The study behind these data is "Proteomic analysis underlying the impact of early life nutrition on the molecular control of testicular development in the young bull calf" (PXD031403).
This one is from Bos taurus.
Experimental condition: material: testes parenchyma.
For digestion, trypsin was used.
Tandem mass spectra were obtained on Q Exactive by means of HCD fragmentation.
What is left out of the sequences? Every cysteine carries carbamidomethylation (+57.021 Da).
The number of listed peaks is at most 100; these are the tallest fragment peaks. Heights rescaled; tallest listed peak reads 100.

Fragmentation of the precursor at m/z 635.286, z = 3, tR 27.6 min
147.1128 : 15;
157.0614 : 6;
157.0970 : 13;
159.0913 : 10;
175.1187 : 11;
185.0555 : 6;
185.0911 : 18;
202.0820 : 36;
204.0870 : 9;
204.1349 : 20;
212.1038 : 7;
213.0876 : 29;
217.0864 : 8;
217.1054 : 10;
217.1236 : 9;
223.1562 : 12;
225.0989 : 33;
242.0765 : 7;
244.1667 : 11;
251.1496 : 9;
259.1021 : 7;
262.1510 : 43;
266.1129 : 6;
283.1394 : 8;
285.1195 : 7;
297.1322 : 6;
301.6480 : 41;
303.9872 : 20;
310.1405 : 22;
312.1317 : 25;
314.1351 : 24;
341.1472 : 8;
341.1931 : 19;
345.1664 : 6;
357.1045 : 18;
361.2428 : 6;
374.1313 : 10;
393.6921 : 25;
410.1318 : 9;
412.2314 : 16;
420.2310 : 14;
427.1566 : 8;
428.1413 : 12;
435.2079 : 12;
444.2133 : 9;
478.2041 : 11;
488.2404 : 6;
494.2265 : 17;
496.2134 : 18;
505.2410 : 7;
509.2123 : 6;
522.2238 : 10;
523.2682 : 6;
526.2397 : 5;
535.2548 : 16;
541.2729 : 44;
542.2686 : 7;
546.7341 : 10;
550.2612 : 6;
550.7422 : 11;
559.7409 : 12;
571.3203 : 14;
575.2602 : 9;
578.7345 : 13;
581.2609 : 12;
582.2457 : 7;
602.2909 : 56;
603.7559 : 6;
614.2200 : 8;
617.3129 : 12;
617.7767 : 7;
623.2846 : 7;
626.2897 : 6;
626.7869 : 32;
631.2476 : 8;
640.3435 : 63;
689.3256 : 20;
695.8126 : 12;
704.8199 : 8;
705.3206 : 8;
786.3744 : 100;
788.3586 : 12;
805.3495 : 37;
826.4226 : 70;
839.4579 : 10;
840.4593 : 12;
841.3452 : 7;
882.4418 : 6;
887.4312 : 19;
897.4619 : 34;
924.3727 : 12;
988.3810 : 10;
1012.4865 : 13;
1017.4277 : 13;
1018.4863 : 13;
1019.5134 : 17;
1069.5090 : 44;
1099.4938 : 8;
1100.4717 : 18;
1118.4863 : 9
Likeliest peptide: SHSPSPPDPDTPSPAGDSR [firm, 99%]
Formula: C78H118N24O32
Calculated mass: 1902.8344 Da
Source protein: Stromal interaction molecule 1 (STIM1, Q58CP9)
Measured neutral mass: 1902.836 Da
Matched peaks: 175.1187: y(1), 225.0989: b(2), 262.1510: y(2), 297.1322: b(6)(2+), 301.6480: y(6)(2+), 310.1405: PPD internal, 312.1317: b(3), 314.1351: PDT internal, 341.1472: PAGD internal, 345.1664: y(7)(2+), 393.6921: y(8)(2+), 435.2079: y(9)-18(2+), 444.2133: y(9)(2+), 478.2041: b(5)-18, 494.2265: PSPPD internal, 496.2134: b(5), 505.2410: y(5), 509.2123: b(10)(2+), 522.2238: PPDPD internal, 550.2612: y(11)(2+), 550.7422: b(11)-18(2+), 559.7409: b(11)(2+), 575.2602: b(6)-18, 602.2909: y(6), 689.3256: y(7), 695.8126: y(14)-18(2+), 704.8199: y(14)(2+), 705.3206: y(14)(2+) isotope, 786.3744: y(8), 788.3586: y(16)-17(2+), 805.3495: b(8), 887.4312: y(9), 1017.4277: b(10), 1099.4938: y(11), 1100.4717: b(11)-18, 1118.4863: b(11)